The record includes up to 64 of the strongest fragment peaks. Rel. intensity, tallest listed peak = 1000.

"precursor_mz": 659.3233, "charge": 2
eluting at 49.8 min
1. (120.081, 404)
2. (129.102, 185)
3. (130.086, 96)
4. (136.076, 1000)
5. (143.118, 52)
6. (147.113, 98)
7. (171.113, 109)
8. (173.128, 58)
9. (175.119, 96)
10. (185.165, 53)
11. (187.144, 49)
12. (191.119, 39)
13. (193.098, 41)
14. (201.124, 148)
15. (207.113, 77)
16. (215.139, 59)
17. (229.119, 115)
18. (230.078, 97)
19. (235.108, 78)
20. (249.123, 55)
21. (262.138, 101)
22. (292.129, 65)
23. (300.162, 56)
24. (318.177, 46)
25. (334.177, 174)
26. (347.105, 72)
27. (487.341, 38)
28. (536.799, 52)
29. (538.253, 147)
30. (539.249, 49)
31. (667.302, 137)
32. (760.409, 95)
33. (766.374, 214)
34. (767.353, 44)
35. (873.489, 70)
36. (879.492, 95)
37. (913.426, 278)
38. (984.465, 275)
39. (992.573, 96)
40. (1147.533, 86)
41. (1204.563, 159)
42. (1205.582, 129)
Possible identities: {"LGYAFVEFEDK": "99%"}
Modified residues: none
Theoretical neutral mass: 1316.6289 Da
Precursor mass error: +2.4 ppm
Matched intensity: 74%
Bond coverage: 9 of 10
Observed mass: 1316.632 Da
Stretches of unproven order: F8-E9
Peak annotations:
ion	m/z
immonium Y	136.076
immonium F	120.081
y7	913.426
y8	984.465
y6	766.374
y1-H2O	129.102
b3	334.177
y10	1204.563
int(VE-CO)	201.124
y4	538.253
y5	667.302
int(VE)	229.119
b2	171.113
y2	262.138
y1	147.113
y1-NH3	130.086
y9	1147.533
int(YA)	235.108
int(YA-CO)	207.113
int(GYA)	292.129
a2	143.118

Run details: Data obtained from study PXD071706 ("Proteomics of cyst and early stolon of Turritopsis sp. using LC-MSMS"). Recorded for this sample: organism: Turritopsis sp; material: early stolon; treatment: mechanical injury. Digestion: trypsin. Measured on LTQ Orbitrap (HCD).